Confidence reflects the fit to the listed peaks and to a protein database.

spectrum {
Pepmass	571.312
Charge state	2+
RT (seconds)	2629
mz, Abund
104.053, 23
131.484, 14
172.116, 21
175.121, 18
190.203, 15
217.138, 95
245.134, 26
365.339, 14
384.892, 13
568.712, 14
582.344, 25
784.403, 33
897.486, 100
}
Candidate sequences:
1. MILSDFLFR (0.99)
Mods: none
Monoisotopic mass: 1140.6002 Da
Bonds covered: 4 of 8
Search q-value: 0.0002
Residues whose order the peaks leave open: M1-I2, S4-D5, F6-F8
Fragment ions: imm(M) 104.05, y1 175.12, a2 217.14, b2 245.13, y4 582.34, y6 784.40, y7 897.49

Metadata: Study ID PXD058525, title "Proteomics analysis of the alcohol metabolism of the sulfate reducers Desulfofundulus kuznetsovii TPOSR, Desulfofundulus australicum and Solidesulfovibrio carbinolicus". Sample details: material: cells; genotype: wild type; treatment: electron donor: ethanol; dose: 20 mM; medium: sulfate basal medium with cobalt and vitamin B12; time: mid-exponential phase. The peptides come from proteins digested with trypsin. Instrument: Orbitrap Exploris 480; fragmentation: HCD.